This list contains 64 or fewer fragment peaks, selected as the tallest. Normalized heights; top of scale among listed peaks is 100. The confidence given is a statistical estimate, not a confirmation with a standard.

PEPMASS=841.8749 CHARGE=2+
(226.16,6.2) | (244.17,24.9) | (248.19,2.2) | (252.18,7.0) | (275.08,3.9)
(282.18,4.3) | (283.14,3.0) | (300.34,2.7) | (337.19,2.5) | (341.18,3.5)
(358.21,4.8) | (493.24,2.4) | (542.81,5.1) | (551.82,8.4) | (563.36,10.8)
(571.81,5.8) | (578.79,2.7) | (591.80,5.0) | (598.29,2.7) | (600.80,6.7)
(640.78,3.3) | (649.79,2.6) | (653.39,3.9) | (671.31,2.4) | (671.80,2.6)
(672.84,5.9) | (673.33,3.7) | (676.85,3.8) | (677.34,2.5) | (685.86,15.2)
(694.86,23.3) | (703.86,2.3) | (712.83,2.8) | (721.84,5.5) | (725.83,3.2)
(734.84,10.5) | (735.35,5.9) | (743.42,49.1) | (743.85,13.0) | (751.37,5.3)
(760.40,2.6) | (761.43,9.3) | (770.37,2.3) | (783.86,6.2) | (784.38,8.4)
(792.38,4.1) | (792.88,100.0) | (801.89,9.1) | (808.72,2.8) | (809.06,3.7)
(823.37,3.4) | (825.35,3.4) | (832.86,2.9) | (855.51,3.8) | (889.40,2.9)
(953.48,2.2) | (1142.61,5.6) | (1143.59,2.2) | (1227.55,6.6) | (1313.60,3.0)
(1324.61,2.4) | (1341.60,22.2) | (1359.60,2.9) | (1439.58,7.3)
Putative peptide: GGC(+57.02)VS(+79.97)PERGPTFNPK - 0.90
Mods: carbamidomethylation on C3 and phosphorylation on S5; Molecular formula: C68H108N21O25PS; Monoisotopic mass: 1681.7284 Da; Matched intensity: 41%; Bonds covered: 5 of 14; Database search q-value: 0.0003; Source protein: Zinc finger protein 777 (ZNF777, Q9ULD5); Observed mass: 1681.735 Da
Marked peaks: y2-H2O = 226.16; y2 = 244.17; b3 = 275.08; y3-NH3 = 341.18; y3 = 358.21; y10++ = 571.81; b13-H3PO4++ = 671.31; b13-H3PO4++ 13C = 671.80; y7 = 760.40; precursor-H3PO4++ = 792.88; b8-H3PO4 = 825.35; precursor-H2O++ = 832.86; y10 = 1142.61; b12-H3PO4 = 1227.55; b13-H3PO4 = 1341.60; b13 = 1439.58

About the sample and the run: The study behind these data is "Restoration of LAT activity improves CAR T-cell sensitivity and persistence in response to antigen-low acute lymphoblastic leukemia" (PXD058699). The material is from Homo sapiens. Recorded for this sample: strain: Jurkat (CD22BBz CAR clone) co-incubated with NALM6; material: cells; time: 15 min co-incubation; extract: phosphopeptides (TiO2 and Fe-NTA enrichment); fraction: high pH fraction 6. Proteins were cut into peptides with trypsin. Setup: Q Exactive HF-X, HCD.